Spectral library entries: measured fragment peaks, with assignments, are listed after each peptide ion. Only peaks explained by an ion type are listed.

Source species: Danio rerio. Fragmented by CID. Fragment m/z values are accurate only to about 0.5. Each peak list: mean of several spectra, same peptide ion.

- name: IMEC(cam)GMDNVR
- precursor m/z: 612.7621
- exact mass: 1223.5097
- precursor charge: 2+
             #    mass/charge            int            ion
             1         217.00           19.7             a2
             2         274.00           11.7             y2
             3         388.00           27.9             y3
             4         490.60           28.1           y8^2
             5         503.20           55.0             y4
             6         504.20           15.8     y4 isotope
             7         534.20           11.7             b4
             8         556.20           29.7           y9^2
             9         591.20           10.1             b5
            10         604.00           35.6         p-18^2
            11         634.20           13.2             y5
            12         691.40           64.6             y6
            13         722.20           12.5             b6
            14         837.20           14.5             b7
            15         851.40           48.7             y7
            16         951.20            9.5             b8
            17         980.40          100.0             y8
            18         981.40           41.9     y8 isotope
            19        1050.20            9.6             b9
END
Confidence in the match: 0.99

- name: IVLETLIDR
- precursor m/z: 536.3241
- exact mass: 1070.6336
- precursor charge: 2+
             #    mass/charge            int            ion
             1         212.80           19.0             b2
             2         289.80            9.8             y2
             3         403.00           27.4             y3
             4         430.00           14.9           y7^2
             5         455.00           17.1             b4
             6         479.60            8.8           y8^2
             7         516.20           11.3             y4
             8         527.00           29.9         p-18^2
             9         556.00            9.1             b5
            10         617.00           30.1             y5
            11         618.00           10.0     y5 isotope
            12         669.20           24.6             b6
            13         746.20           26.3             y6
            14         747.20           11.3     y6 isotope
            15         782.20            8.1             b7
            16         841.20           21.2          y7-18
            17         859.20          100.0             y7
            18         860.20           55.2     y7 isotope
END
Confidence in the match: 0.99

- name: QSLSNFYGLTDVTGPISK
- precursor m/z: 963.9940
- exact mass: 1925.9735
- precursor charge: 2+
             #    mass/charge            int            ion
             1         444.20           12.4             y4
             2         501.40           16.0             y5
             3         602.20           24.1             y6
             4         660.20           34.3          b6-17
             5         701.40            9.1             y7
             6         816.40           18.1             y8
             7         823.40           13.6          b7-17
             8         917.40           28.6             y9
             9         955.40          100.0         p-18^2
            10         955.80           43.1         p-17^2
            11         993.60            6.9          b9-17
            12        1030.40            8.1            y10
            13        1087.60           43.2            y11
            14        1209.40            6.2         b11-17
            15        1250.80           19.3            y12
            16        1397.80            9.1            y13
            17        1483.60            5.9            b14
END
Confidence in the match: 0.99

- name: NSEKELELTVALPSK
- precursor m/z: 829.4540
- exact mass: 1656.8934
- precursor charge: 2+
             #    mass/charge            int            ion
             1         313.20           18.5 b3-18 or y3-18
             2         331.20           81.6       y3 or b3
             3         444.40           32.5             y4
             4         515.40           26.3             y5
             5         588.20           15.8             b5
             6         614.40           26.8             y6
             7         664.60           22.3 y12^2 or b12^2
             8         701.40           19.1             b6
             9         715.60           34.1             y7
            10         716.40           18.0     y7 isotope
            11         812.40           22.7          b7-18
            12         820.60          100.0         p-18^2
            13         926.40           18.8          b8-17
            14         943.40           18.1             b8
            15         957.60           31.0             y9
            16         958.60           23.9     y9 isotope
            17        1070.60           31.3            y10
            18        1071.60           24.7    y10 isotope
            19        1125.60           17.6         b10-18
            20        1196.60           18.3         b11-18
            21        1199.60           33.7            y11
            22        1214.60           27.9            b11
            23        1215.40           21.9    b11 isotope
            24        1309.80           24.7 b12-18 or y12-18
            25        1310.80           27.3 b12-17 or y12-17
            26        1327.80           49.4            y12
            27        1328.80           36.5    y12 isotope
END
Confidence in the match: 0.99